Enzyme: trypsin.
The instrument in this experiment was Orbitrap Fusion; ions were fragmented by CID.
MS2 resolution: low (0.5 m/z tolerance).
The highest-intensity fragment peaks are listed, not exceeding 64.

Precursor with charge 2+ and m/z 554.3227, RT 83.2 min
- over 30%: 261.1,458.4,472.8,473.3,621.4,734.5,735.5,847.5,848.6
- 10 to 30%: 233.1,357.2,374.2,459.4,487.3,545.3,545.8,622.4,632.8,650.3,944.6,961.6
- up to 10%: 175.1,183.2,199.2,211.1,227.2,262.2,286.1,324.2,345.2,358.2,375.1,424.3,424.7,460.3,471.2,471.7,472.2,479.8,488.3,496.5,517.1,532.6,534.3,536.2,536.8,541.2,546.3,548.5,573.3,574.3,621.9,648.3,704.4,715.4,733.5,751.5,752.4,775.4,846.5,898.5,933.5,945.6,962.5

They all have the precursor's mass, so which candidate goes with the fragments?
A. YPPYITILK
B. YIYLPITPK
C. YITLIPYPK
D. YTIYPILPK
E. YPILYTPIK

Answer: E (YPILYTPIK).

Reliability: 0.99
Labelled peaks:
847.5: y7
734.5: y6
472.8: y8++
621.4: y5
261.1: b2
848.6: y7 isotope
735.5: y6 isotope
458.4: y4
487.3: b4
233.1: a2
374.2: b3
545.3: p-H2O++
944.6: y8
961.6: b8
650.3: b5
357.2: y3
424.3: y7++
945.6: y8 isotope
962.5: b8 isotope
488.3: b4 isotope
933.5: a8
751.5: b6
375.1: b3 isotope